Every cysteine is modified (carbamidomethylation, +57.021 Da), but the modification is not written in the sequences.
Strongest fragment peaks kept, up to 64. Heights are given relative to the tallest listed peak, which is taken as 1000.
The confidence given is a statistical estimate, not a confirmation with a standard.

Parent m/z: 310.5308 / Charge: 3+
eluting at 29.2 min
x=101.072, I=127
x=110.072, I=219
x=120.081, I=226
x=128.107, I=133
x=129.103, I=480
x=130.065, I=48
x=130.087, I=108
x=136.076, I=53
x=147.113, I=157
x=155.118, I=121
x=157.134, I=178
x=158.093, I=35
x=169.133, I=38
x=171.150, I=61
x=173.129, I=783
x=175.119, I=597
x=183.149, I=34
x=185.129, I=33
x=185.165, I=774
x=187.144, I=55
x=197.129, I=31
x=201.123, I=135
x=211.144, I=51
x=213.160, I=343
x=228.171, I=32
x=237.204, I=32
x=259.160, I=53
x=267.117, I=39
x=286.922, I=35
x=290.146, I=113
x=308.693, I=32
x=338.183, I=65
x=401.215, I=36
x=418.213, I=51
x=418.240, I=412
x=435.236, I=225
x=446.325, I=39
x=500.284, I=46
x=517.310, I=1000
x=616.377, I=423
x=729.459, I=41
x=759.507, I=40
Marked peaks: {"y1 +R": 175.119, "y2 +D": 290.146, "y3 +K": 418.240, "y4 +V": 517.310, "y4²⁺": 259.160, "y5 +V": 616.377, "y5²⁺": 308.693, "y6 +L": 729.459, "b2 +TV": 201.123, "y1-NH3": 158.093, "y3-NH3": 401.215, "y4-NH3": 500.284, "a2": 173.129, "internal VL-CO": 185.165, "internal VL": 213.160, "internal VK": 228.171}
Putative IDs:
  TVLVVKDR	99%
Mods: none; Formula: C41H76N12O12; Bond coverage: 6 of 7; Protein: Transport and Golgi organization protein 1 homolog (MIA3, Q5JRA6); Position in protein: 1200-1207; Neutral mass: 928.571 Da

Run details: Monoclonal antibodies were used to immunoprecipitate their target proteins from cell culture extracts, maize or zebrafish tissue lysates. The specific bands, identified by comparison with a negative antibody control on SDS-PAGE and Western blot, were excised and analysed by LC-MS/MS to identify the antigen. Experimental condition: material: SDS-PAGE gel band of immunoprecipitate; treatment: immunoprecipitation with monoclonal antibody; extract: antibody pull-down, in-gel digest. Protease for the digest: trypsin. Tandem mass spectra were obtained by HCD.